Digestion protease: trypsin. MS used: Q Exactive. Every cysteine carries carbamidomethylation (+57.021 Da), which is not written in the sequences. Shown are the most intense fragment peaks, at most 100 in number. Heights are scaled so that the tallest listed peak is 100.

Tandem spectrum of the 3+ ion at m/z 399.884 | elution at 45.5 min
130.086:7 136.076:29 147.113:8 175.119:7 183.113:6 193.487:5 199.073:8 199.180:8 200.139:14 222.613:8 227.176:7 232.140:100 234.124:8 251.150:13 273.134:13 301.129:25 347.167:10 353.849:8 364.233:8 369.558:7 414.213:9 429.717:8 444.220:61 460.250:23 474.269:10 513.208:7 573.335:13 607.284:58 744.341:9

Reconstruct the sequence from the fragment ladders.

From precursor m/z 399.884 and charge 3+, the neutral mass comes to 1196.630 Da.

y series (read from the C-terminus; start 19.018, water plus a proton):
y1 175.119: +156.101 = R
y2 232.140: +57.021 = G
y3 347.167: +115.027 = D
y4 444.220: +97.053 = P
y5 607.284: +163.064 = Y
y6 744.341: +137.057 = H
Difference between MH+ and the last y ion: 453.30 = a gap, not read here

So far the sequence reads [453.30 Da]HYPDGR, with masses in place of the unread parts.

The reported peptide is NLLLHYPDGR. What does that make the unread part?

NLLL weighs 453.295, for the gap of 453.30.
Calculated mass 1196.630 Da; observed 1196.630 Da.

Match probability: 99%
Fragment annotation:
- 232.14: y(2)
- 444.22: y(4)
- 607.28: y(5)
- 136.08: imm(Y)
- 301.13: int. HY
- 200.14: a(2)
- 251.15: int. LH
- 273.13: int. HY-CO
- 347.17: y(3)
- 414.21: int. LHY
- 744.34: y(6)
- 364.23: int. LLH
- 199.18: int. LL-CO
- 222.61: y(4)++
- 513.21: int. HYPD
- 175.12: y(1)
- 227.18: int. LL